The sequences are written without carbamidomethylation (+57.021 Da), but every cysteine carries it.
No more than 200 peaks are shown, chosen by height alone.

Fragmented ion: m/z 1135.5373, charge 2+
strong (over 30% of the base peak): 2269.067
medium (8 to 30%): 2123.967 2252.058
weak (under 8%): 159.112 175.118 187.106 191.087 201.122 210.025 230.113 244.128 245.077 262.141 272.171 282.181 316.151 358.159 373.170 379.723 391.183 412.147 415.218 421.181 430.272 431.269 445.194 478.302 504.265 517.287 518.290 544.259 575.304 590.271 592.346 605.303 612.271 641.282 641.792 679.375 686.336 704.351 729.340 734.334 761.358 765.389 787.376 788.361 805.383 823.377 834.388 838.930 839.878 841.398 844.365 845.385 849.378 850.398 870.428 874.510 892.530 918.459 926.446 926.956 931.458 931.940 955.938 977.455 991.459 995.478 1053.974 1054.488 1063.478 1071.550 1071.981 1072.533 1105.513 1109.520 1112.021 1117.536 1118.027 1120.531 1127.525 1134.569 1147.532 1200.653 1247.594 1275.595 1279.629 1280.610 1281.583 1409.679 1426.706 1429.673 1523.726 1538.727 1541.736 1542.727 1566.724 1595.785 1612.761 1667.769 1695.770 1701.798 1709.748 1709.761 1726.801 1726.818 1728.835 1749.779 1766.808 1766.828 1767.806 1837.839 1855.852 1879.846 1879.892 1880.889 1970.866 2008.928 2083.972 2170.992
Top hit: VSLDENADFRQPGHEALEDK
Match probability: 0.99
Elemental formula: C96H148N28O36; Error: -0.5 ppm; Matched intensity: 41%; Cleavages seen: 18 of 19; Precursor neutral mass: 2269.060 Da; Residues whose order the peaks leave open: P12-G13
Fragment matches: b19 (2123.967), y12 (1426.706), b16 (1766.808), b15 (1695.770), y16 (1855.852), y9 (995.478), b18 (2008.928), b11 (1275.595), b14 (1566.724), y5 (575.304), y6 (704.351), b17 (1879.892), y15 (1726.818), y16-H2O (1837.839), b10 (1147.532), b8 (844.365), y19 (2170.992), b13 (1429.673), y4 (504.265), y2 (262.141), y13 (1541.736), a11 (1247.594), y18 (2083.972), y3 (391.183), y17 (1970.866), y15-NH3 (1709.761), y10-H2O (1105.513), y3-H2O (373.170), y9-H2O (977.455), y7 (841.398), a14 (1538.727), y14 (1612.761), y11 (1279.629), y13 isotope (1542.727), y12-NH3 (1409.679), b16 isotope (1767.806), internal PGHEAL (605.303), b4 (415.218), b7 (729.340), b16-NH3 (1749.779), b2 (187.106), b17 isotope (1880.889), b6-NH3 (641.282), b17-H2O++ (931.458), b19-NH3++ (1053.974), b15-NH3++ (839.878), internal SLD (316.151), internal PGHE (421.181), internal DE (245.077), b3-H2O (282.181), a15 (1667.769), internal LDE (358.159), y6-H2O (686.336), b17-NH3++ (931.940), y13-H2O (1523.726), internal SLDE (445.194), y2-H2O (244.128), b5 (544.259), internal SL (201.122), a2 (159.112)

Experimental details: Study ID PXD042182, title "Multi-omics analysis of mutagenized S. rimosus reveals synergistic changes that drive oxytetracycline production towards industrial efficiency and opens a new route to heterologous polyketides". The material is from Streptomyces rimosus subsp. rimosus. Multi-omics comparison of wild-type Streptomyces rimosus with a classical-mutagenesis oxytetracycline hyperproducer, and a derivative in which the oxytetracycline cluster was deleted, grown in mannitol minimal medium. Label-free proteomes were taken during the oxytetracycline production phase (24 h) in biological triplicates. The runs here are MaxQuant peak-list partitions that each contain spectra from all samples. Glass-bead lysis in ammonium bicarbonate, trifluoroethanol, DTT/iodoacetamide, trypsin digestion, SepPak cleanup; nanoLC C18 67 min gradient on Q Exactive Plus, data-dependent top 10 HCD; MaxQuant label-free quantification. Digestion was done with trypsin. The software merged each recognised isotope cluster into one peak at charge 1.